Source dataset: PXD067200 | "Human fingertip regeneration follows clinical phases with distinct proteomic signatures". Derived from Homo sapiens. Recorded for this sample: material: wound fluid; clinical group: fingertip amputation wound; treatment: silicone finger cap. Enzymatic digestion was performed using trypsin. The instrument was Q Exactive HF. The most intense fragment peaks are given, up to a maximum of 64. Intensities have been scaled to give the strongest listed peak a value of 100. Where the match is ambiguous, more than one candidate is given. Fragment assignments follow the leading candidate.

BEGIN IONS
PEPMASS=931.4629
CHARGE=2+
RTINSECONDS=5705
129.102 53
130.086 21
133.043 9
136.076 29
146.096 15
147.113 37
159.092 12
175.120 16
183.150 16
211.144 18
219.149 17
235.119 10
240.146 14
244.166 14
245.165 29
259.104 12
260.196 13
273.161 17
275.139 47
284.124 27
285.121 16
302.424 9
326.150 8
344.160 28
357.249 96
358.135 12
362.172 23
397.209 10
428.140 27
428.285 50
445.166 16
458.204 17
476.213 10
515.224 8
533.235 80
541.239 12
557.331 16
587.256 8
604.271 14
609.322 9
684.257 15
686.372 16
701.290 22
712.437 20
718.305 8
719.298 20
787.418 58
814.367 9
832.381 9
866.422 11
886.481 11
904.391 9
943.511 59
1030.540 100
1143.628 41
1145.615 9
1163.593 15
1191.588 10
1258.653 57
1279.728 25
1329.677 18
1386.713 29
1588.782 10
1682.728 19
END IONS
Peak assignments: 147.113: y1+, 260.196: y2+, 357.249: y3+, 428.285: y4+, 557.331: y5+, 686.372: y6+, 787.418: y7+, 886.481: y8+, 943.511: y9+, 1030.540: y10+, 1143.628: y11+, 1258.653: y12+, 1329.677: y13+, 1386.713: y14+, 275.139: b2+, 362.172: b3+, 476.213: b4+, 533.235: b5+, 604.271: b6+, 719.298: b7+, 832.381: b8+, 129.102: y1-H2O+, 130.086: y1-NH3+, 344.160: b3-H2O+, 458.204: b4-H2O+, 515.224: b5-H2O+, 701.290: b7-H2O+, 814.367: b8-H2O+, 183.150: int PL-CO, 211.144: int PL, 259.104: int SNG, 358.135: int NGAD
Shortlist:
1. (+27.99)-VFSNGADLSGVTEEAPLK | tentative
2. VFS(+27.99)NGADLSGVTEEAPLK | doubtful